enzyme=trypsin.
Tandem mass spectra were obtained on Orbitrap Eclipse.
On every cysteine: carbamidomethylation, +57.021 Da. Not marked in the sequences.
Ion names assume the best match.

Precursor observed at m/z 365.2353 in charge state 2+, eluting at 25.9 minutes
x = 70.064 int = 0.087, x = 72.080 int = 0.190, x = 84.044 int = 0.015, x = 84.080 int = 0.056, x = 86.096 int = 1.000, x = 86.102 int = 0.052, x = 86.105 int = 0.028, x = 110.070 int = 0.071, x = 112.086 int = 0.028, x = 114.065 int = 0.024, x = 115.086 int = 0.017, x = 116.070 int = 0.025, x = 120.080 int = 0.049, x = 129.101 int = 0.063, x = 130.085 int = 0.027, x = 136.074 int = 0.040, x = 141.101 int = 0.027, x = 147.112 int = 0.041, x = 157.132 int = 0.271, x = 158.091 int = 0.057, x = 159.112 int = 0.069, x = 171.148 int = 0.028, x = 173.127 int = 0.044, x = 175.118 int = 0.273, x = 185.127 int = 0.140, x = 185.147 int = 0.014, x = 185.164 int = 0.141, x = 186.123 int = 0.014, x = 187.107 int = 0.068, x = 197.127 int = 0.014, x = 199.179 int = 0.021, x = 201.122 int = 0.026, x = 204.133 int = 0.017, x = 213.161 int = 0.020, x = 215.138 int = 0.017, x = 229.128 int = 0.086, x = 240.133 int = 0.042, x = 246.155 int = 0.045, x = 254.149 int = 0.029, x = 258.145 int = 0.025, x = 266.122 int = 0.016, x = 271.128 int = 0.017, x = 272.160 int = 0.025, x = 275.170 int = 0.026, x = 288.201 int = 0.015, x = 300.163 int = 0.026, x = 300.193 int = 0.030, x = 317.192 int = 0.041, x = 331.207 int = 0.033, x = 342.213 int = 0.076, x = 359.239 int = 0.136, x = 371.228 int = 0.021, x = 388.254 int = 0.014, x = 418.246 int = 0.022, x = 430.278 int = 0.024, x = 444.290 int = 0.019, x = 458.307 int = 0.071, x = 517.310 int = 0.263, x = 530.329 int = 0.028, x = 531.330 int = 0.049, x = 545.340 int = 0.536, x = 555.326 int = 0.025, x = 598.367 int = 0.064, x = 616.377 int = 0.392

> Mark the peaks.
175.118 y1 +R, 246.155 y2 +A, 359.239 y3 +L, 458.307 y4 +V, 545.340 y5 +S, 616.377 y6 +A, 185.127 b2 +LA, 272.160 b3 +S, 371.228 b4 +V, 158.091 y1-NH3, 229.128 y2-NH3, 342.213 y3-NH3, 598.367 y6-H2O, 254.149 b3-H2O, 157.132 a2, 159.112 SV-CO internal, 185.164 VL-CO internal, 187.107 SV internal, 213.161 VL internal, 240.133 ASV-H2O internal, 258.145 ASV internal, 300.193 SVL internal, 72.080 Imm-V, 86.096 Imm-L/I, 112.086 Imm-R-NH3

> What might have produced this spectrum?
LASVLAR
Certainty: 99%

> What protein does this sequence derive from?
Coatomer subunit gamma (TGME49_273370, A0A125YNC3), residues 373 to 379.

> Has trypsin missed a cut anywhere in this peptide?
The peptide contains none.

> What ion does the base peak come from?
The ion Imm-L/I accounts for m/z 86.096: the immonium ion of leucine or isoleucine.